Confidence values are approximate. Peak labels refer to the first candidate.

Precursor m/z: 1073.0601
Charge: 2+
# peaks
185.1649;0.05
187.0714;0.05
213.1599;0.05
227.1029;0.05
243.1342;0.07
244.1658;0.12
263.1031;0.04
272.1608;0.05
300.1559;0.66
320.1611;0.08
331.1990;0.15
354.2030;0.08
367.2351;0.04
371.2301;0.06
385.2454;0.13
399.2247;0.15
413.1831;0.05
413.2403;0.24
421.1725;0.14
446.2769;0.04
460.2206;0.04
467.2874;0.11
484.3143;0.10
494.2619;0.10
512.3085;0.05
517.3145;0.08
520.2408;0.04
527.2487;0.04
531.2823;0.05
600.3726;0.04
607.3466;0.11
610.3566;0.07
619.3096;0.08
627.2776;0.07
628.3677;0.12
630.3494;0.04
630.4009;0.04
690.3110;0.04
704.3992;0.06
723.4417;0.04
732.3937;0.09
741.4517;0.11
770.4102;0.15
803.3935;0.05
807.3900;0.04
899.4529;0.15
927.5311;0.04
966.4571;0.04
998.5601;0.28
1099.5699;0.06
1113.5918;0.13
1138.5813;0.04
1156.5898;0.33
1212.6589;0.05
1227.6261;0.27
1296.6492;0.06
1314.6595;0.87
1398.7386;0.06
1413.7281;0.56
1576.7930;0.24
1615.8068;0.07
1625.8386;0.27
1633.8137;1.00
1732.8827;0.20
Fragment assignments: 244.1658 y2 +PK, 331.1990 y3 +S, 494.2619 y4 +Y, 607.3466 y5 +L, 770.4102 y6 +Y, 899.4529 y7 +E, 1099.5699 y9 +TV, 1156.5898 y10 +G, 1227.6261 y11 +A, 1314.6595 y12 +S, 1413.7281 y13 +V, 1576.7930 y14 +Y, 1633.8137 y15 +G, 1732.8827 y16 +V, 300.1559 b3 +LGE, 413.2403 b4 +L, 512.3085 b5 +V, 732.3937 b7 +GY, 1138.5813 y10-H2O, 1296.6492 y12-H2O, 1615.8068 y15-H2O, 272.1608 a3, 385.2454 a4, 484.3143 a5, 704.3992 a7, 185.1649 internal-LV-CO, 187.0714 internal-GE, 213.1599 internal-LV, 243.1342 internal-EL, 320.1611 internal-VGY, 399.2247 internal-GELV, 527.2487 internal-YLYS
Possible peptides:
1. LGELVGYVSAGTVEYLYSPK: 99%
Theoretical neutral mass: 2144.1041 Da; Error: +0.7 ppm; Intensity explained: 72%; Bond coverage: 15 of 19; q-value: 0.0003; From protein: Acetyl-CoA carboxylase, mitochondrial (HFA1, P32874); Organism: Saccharomyces cerevisiae

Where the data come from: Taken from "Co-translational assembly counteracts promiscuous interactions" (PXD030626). Taxonomy: Saccharomyces cerevisiae. Sample conditions: material: affinity pull-down eluate. The protein sample was treated with trypsin for digestion. Spectra were acquired on Orbitrap Fusion Lumos. Where isotope peaks gave a fragment's charge, it was converted to its singly charged m/z.